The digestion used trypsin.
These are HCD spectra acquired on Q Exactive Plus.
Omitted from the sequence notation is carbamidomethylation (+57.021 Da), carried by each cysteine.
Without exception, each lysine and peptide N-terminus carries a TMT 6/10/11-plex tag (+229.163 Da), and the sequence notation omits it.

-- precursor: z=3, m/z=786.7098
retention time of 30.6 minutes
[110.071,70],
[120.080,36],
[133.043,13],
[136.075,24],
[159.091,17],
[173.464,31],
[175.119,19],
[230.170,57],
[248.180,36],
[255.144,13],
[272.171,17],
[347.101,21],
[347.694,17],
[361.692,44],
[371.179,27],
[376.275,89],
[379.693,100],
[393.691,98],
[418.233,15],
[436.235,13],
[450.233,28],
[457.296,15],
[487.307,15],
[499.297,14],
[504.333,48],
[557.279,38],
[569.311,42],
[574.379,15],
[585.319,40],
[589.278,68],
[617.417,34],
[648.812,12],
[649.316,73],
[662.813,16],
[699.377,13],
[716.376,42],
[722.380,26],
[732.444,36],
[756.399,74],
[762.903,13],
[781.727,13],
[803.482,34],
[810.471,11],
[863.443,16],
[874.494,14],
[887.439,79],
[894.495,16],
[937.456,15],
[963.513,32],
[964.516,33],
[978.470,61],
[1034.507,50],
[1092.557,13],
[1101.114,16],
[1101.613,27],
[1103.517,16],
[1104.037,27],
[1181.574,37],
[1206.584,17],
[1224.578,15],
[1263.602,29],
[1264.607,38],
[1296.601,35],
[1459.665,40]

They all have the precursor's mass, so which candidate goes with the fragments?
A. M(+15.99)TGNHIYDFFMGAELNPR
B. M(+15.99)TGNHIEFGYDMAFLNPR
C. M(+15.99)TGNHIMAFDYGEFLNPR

Answer: A
Totals of matched b and y ions: 15 for A, 7 for B and 7 for C.

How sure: 99%
Explained peaks: [(175.119, "y1"), (272.171, "y2"), (499.297, "y4"), (699.377, "y6"), (756.399, "y7"), (887.439, "y8"), (1034.507, "y9"), (1181.574, "y10"), (1296.601, "y11"), (1459.665, "y12"), (649.316, "b4"), (393.691, "b5(2+)"), (450.233, "b6(2+)"), (589.278, "b8(2+)"), (662.813, "b9(2+)"), (255.144, "y2-NH3"), (585.319, "b4-CH4SO"), (722.380, "b5-CH4SO"), (110.071, "immonium H"), (120.080, "immonium F"), (136.075, "immonium Y"), (230.170, "tag ion")]